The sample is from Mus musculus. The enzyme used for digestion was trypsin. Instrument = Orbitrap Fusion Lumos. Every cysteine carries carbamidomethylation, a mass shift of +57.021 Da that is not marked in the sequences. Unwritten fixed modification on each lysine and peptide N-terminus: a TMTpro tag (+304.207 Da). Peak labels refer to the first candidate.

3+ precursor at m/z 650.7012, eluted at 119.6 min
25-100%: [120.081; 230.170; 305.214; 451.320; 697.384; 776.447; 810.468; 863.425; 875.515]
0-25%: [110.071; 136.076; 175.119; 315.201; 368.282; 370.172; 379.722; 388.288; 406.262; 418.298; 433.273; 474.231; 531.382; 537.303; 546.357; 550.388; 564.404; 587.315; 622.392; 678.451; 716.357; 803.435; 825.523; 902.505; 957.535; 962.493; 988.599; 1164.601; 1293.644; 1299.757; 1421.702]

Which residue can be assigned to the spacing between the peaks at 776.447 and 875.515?
The gap amounts to 99.068; the matching residue is valine (V) at residue mass 99.068.

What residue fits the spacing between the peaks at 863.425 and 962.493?
Subtraction gives 99.068, which matches the residue mass of valine (V) (99.068).

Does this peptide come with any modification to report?
Modifications to report: none.

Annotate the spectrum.
y1 +R 175.119, y4 +SPD 474.231, y5 +L 587.315, y6 +E 716.357, y7 +F 863.425, y8 +V 962.493, b1 +Q 433.273, b2 +L 546.357, b4 +TE 776.447, b5 +V 875.515, b6 +L 988.599, y3-NH3 370.172, Imm-F 120.081, cleaved tag 305.214

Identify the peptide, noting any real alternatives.
QLTEVLVFELSPDR (0.99)

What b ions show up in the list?
b1, b2, b4, b5 and b6.